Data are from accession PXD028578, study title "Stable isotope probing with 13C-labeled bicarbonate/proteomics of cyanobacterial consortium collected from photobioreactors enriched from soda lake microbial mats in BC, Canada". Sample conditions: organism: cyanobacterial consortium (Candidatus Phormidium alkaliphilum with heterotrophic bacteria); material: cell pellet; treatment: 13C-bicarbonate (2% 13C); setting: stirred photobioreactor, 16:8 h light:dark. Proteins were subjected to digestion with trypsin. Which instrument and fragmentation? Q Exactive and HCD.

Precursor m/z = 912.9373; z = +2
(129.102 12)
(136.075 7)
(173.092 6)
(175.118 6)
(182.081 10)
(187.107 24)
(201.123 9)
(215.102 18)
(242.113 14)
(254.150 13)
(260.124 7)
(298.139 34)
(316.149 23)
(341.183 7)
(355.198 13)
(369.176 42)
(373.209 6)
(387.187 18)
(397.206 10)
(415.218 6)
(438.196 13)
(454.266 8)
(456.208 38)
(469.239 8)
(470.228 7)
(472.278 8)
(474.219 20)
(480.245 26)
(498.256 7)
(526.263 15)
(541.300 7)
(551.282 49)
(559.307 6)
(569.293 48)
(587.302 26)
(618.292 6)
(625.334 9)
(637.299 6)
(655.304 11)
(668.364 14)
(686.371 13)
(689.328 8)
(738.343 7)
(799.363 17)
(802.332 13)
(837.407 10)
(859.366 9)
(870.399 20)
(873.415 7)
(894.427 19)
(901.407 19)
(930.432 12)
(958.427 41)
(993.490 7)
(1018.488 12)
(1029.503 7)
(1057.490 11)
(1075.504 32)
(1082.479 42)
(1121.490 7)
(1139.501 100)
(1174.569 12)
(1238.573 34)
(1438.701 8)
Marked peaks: 136.075 = Y immonium, 173.092 = int(TA), 182.081 = y1, 187.107 = a2, 201.123 = int(VT), 215.102 = b2, 242.113 = int(TAS-H2O), 254.150 = int(VGP), 260.124 = int(TAS), 298.139 = b3-H2O, 316.149 = b3, 369.176 = b4-H2O, 373.209 = int(TASL), 387.187 = b4, 456.208 = b5-H2O, 469.239 = int(PDAGK), 474.219 = b5, 559.307 = a6, 569.293 = b6-H2O, 587.302 = b6, 668.364 = b7-H2O, 686.371 = b7, 799.363 = y7, 870.399 = y8, 1018.488 = y10-CH4SO, 1075.504 = y11-CH4SO, 1082.479 = y10, 1121.490 = y11-H2O, 1139.501 = y11, 1174.569 = y12-CH4SO, 1238.573 = y12
First choice: DVTASLVGPDAGKEM(ox)GVY 99%
Elemental formula: C78H125N19O29S | Monoisotopic mass: 1823.8611 Da | Backbone bonds with an ion: 10 of 17 | Specificity: one end was not made by the enzyme